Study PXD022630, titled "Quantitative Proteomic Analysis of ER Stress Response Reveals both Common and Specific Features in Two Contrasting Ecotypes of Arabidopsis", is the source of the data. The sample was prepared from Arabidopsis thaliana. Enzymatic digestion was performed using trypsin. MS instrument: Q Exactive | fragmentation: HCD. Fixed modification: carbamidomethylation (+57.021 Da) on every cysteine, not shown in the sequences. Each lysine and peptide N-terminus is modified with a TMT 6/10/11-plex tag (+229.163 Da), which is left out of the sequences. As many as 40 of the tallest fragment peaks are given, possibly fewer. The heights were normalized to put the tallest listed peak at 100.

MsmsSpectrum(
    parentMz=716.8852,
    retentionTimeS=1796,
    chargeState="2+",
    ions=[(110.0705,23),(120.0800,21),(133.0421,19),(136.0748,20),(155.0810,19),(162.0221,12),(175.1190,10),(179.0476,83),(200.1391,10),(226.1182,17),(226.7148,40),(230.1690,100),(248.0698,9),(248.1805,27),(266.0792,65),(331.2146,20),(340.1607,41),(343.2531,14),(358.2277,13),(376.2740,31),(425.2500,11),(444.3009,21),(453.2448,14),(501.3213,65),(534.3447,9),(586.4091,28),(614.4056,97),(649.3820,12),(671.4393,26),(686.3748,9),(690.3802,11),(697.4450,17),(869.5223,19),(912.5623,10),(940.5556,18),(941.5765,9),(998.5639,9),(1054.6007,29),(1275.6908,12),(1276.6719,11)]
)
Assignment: TLGITPGANLSC (0.99)
Modifications: only the fixed ones | Intensity explained: 67% | Bond coverage: 9 of 11
Ion assignments: C(cam) immonium = 133.0421; internal PG = 155.0810; y(1) = 179.0476; internal PGA = 226.1182; intact tag = 230.1690; y(2)-H2O = 248.0698; y(2) = 266.0792; b(1) = 331.2146; internal PGAN = 340.1607; b(2) = 444.3009; internal PGANL = 453.2448; b(3) = 501.3213; a(4) = 586.4091; b(4) = 614.4056; b(5)-H2O = 697.4450; b(7) = 869.5223; a(8) = 912.5623; b(8) = 940.5556; b(9) = 1054.6007